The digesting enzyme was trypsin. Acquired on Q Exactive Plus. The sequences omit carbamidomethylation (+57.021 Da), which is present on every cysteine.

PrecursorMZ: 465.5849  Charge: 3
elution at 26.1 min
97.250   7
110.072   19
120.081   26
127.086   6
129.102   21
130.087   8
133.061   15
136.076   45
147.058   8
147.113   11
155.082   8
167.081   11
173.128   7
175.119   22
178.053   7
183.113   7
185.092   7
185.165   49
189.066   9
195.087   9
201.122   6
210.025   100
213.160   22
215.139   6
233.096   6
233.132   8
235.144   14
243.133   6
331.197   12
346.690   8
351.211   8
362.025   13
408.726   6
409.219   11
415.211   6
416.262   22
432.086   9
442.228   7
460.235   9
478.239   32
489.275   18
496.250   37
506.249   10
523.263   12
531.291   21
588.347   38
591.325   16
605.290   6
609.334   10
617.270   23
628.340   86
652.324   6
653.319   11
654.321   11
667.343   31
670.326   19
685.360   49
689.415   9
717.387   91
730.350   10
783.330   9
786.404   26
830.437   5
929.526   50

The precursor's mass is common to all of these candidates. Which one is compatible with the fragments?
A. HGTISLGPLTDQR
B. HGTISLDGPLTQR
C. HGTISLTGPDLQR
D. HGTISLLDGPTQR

C. The b and y ions that match come to 7 for A, 6 for B, 10 for C and 6 for D.

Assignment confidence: 99%
Fragment matches: 175.119 (y1), 416.262 (y3), 531.291 (y4), 628.340 (y5), 685.360 (y6), 786.404 (y7), 195.087 (b2), 409.219 (b4), 496.250 (b5), 609.334 (b6), 478.239 (b5-18), 591.325 (b6-18), 346.690 (b7-18^2), 110.072 (H immonium)